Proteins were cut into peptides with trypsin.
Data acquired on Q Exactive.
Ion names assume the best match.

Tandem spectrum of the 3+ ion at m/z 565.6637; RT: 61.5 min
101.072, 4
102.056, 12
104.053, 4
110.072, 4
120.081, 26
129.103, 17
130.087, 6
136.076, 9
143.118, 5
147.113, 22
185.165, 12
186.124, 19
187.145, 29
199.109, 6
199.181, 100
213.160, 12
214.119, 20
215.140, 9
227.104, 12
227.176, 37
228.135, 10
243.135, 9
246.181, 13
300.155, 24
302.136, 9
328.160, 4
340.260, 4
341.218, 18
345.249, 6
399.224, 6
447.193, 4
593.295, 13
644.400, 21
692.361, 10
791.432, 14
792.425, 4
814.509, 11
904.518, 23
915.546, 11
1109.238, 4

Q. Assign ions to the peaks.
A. 147.113 -> y1 | 246.181 -> y2 | 345.249 -> y3 | 644.400 -> y6 | 814.509 -> y8 | 915.546 -> y9 | 227.176 -> b2 | 341.218 -> b3 | 129.103 -> y1-H2O | 130.087 -> y1-NH3 | 199.181 -> a2 | 185.165 -> internal LV-CO | 186.124 -> internal NV-CO | 199.109 -> internal PE-CO | 213.160 -> internal LV | 214.119 -> internal NV | 215.140 -> internal EL-CO | 227.104 -> internal PE | 228.135 -> internal IN | 243.135 -> internal EL | 300.155 -> internal IGE | 328.160 -> internal NVN | 399.224 -> internal GELV | 102.056 -> Imm-E

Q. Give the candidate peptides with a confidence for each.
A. LINVNPETGIGELVVK
How sure: 99%
Could also be: none in contention
Another precursor seems to contribute: IILVVSDMIK, 2+, precursor 565.85. Ions: 340.260 -> b3 | 593.295 -> y5 | 692.361 -> y6 | 791.432 -> y7 | 904.518 -> y8